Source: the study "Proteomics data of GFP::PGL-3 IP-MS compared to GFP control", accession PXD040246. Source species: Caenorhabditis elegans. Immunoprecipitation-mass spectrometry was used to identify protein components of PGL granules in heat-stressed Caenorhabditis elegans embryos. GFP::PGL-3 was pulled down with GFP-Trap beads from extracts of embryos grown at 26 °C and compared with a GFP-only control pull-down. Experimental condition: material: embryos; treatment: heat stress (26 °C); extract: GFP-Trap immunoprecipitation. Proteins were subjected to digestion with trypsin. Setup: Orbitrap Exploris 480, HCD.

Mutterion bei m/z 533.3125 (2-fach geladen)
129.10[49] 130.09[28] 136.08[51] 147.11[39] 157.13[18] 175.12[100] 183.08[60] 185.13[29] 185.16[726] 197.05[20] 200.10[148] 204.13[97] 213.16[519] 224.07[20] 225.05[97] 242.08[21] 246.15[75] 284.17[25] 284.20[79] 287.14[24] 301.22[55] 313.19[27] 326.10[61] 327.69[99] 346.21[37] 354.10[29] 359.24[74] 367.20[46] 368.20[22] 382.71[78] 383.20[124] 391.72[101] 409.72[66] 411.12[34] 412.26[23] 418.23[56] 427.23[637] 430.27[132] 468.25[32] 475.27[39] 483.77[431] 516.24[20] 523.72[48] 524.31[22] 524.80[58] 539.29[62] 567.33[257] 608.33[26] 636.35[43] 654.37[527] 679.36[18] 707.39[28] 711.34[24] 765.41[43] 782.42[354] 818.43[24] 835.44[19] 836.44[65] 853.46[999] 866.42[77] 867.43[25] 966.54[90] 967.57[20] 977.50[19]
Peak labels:
m/z 853.46: y8
m/z 185.16: a2
m/z 427.23: y8²⁺
m/z 654.37: y6
m/z 213.16: b2
m/z 483.77: y9²⁺
m/z 782.42: y7
m/z 567.33: y5
m/z 200.10: int(AQ)
m/z 430.27: y4
m/z 383.20: y7-NH3²⁺
m/z 391.72: y7²⁺
m/z 175.12: y1
m/z 327.69: y6²⁺
m/z 966.54: y9
m/z 382.71: y7-H2O²⁺
m/z 246.15: y2
m/z 359.24: y3
m/z 524.80: prec-NH3²⁺
m/z 418.23: y8-H2O²⁺
m/z 636.35: b6
m/z 475.27: y9-NH3²⁺
m/z 707.39: b7
m/z 313.19: int(LAQ)
m/z 287.14: int(AQS)
m/z 412.26: b4
m/z 835.44: y8-H2O
Best match: VLAQSHAIAR - 0.99
Modifications: none
Elemental formula: C46H80N16O13
Theoretical neutral mass: 1064.6091 Da
Species: Caenorhabditis elegans
Neutral mass: 1064.610 Da
Order not fixed by the main ion series: none